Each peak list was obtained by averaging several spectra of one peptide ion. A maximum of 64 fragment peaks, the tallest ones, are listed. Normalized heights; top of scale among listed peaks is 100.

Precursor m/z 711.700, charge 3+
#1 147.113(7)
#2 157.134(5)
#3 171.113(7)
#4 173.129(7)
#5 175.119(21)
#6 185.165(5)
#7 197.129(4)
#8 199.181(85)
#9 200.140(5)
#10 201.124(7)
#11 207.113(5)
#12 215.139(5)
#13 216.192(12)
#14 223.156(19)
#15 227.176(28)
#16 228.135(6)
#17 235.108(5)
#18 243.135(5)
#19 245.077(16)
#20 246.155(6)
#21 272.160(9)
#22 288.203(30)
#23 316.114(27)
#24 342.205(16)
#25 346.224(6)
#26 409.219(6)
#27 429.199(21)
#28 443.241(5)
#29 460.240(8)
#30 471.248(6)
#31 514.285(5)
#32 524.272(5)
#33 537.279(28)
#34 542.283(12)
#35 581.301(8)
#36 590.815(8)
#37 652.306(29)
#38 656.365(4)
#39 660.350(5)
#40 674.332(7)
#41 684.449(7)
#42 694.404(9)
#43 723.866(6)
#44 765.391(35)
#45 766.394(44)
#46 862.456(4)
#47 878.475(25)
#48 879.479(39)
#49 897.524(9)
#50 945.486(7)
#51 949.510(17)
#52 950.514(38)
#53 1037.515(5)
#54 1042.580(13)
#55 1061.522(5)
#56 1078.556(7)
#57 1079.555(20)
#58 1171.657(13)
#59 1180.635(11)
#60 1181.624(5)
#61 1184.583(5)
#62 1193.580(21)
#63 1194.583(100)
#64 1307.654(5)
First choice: FSTNYDLHLPVDVEDKIK
Assignment confidence: about even, 60%
Runners-up: other (about even, 40%)
Interpreted peaks:
147.11: y1
1042.58: y9
235.11: b2
694.40: y12-H2O(2+)
207.11: a2

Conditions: Biological source: Escherichia coli. MS2 fragmentation method: HCD.